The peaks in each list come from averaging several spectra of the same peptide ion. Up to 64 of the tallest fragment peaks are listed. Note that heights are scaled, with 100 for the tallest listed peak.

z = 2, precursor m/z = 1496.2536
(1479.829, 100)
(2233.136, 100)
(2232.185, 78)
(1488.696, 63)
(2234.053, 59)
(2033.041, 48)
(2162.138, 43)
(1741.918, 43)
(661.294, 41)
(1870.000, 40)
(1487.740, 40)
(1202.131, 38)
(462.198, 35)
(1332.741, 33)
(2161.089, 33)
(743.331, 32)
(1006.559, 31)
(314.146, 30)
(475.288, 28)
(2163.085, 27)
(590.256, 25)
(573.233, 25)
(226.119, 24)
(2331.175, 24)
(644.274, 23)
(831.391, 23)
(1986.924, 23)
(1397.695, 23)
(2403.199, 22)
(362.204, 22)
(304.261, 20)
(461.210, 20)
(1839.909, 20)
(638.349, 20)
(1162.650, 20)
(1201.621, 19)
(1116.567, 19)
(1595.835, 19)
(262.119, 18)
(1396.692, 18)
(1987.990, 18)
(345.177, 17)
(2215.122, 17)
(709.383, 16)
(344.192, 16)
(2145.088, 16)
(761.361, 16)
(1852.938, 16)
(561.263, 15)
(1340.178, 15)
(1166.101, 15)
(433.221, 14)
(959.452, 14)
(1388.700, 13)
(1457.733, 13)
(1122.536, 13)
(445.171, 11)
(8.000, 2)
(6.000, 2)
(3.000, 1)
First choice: AQNFEAVAQYQFDFGLRPSLAYLQSK
P(correct): 75%
Next best: AQNFEAVAQYQFDFGLRPS[+14.0157]VAYLQSK, probability 15%
What each peak is, taking the likeliest candidate: 262.119 internal NF, 314.146 b(3)+, 344.192 y(3)-H2O+, 345.177 y(3)-NH3+, 362.204 y(3)+, 433.221 a(4)+, 461.210 b(4)+, 462.198 internal NFEA, 475.288 y(4)+, 573.233 b(5)-NH3+, 590.256 b(5)+, 638.349 y(5)+, 644.274 b(6)-NH3+, 661.294 b(6)+, 709.383 y(6)+, 743.331 b(7)-NH3+, 831.391 b(8)+, 959.452 b(9)+, 1006.559 y(9)+, 1116.567 y(19)++, 1122.536 b(10)+, 1162.650 y(10)+, 1166.101 y(20)++, 1201.621 y(21)++, 1202.131 y(21)++ M+1, 1332.741 y(12)+, 1396.692 y(24)++, 1479.829 y(13)+, 1487.740 precursor-NH3++, 1741.918 y(15)+, 1852.938 y(16)-NH3+, 1870.000 y(16)+, 2033.041 y(17)+, 2161.089 y(18)+, 2215.122 y(19)-NH3+, 2232.185 y(19)+, 2331.175 y(20)+

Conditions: In terms of species, the sample is from Escherichia coli. Ions fragmented via HCD.